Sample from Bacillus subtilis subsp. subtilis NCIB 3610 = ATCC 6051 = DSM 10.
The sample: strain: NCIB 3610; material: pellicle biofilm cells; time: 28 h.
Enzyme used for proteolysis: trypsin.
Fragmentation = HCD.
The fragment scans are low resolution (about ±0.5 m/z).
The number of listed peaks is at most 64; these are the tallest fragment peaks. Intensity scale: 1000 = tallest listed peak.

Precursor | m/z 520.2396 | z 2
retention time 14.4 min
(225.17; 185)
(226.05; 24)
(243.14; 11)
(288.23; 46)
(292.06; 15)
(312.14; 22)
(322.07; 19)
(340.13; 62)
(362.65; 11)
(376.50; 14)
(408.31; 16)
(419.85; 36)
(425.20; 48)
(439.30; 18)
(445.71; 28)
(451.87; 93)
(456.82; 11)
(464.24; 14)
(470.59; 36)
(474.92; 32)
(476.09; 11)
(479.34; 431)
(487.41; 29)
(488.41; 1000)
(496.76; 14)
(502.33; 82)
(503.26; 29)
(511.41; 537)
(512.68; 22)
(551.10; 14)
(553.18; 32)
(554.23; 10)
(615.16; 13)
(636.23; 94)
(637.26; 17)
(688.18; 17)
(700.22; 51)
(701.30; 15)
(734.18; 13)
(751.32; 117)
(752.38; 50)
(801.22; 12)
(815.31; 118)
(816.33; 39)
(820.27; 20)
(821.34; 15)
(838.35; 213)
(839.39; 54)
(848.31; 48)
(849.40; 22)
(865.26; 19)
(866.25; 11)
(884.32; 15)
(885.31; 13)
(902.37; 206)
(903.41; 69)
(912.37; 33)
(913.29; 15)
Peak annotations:
ion	m/z
y2 +IR	288.23
y3 +H	425.20
y4 +Q	553.18
y5 +M[Oxidation]	700.22
y6 +D	815.31
y7 +S	902.37
y7 2+	451.87
b2 +HS	225.17
b3 +D	340.13
b7-NH3	848.31
a3	312.14
p-H2O 2+	511.41
y4 iso1	554.23
y5 iso1	701.30
y6 iso1	816.33
b7-NH3 iso1	849.40
y7 iso1	903.41
Proposed sequence: HSDM[Oxidation]QHIR
ID confidence: 99%
Also possible: none in contention
PTMs: oxidation on M4 | Precursor error: -1.8 ppm | Taxon: Bacillus subtilis